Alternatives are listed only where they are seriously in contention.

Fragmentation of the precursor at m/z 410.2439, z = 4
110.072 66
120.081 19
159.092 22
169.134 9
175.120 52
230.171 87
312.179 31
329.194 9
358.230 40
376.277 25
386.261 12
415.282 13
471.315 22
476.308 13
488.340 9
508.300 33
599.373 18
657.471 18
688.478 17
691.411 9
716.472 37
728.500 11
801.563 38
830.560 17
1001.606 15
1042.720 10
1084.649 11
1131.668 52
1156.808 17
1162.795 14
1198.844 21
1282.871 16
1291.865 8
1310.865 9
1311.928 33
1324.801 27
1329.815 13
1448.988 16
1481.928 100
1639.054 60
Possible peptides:
* [+229.1629]-EK[+229.1629]IWDPVHR, secure
PTMs: a TMT 6/10/11-plex tag on the N-terminus and a TMT 6/10/11-plex tag on K2
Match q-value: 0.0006
Species: Homo sapiens
Measured neutral mass: 1636.946 Da
Order not fixed by the main ion series: E1-K2, W4-D5, P6-V7
Peak labels: H immonium at 110.07 | W immonium at 159.09 | y1 at 175.12 | intact tag at 230.17 | y2 at 312.18 | b3++ at 415.28 | y4 at 508.30 | a2 at 688.48 | b2 at 716.47 | a3 at 801.56

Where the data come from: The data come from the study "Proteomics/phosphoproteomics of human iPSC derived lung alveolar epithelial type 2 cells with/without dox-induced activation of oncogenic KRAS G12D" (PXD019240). Species sampled: Homo sapiens. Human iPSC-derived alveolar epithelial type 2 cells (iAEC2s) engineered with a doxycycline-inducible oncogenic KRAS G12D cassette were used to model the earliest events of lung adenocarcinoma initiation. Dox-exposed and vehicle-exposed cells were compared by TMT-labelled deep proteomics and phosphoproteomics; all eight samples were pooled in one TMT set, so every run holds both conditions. Recorded for this sample: strain: iPSC line with NKX2-1 GFP and SFTPC tdTomato reporters; material: iPSC-derived alveolar epithelial type 2 cells; genotype: doxycycline-inducible KRAS G12D in AAVS1; extract: whole proteome; tmt mix: doxycycline vs vehicle. The proteins underwent trypsin digestion. The spectra were recorded on Q Exactive HF-X. Where isotope peaks gave a fragment's charge, it was converted to its singly charged m/z.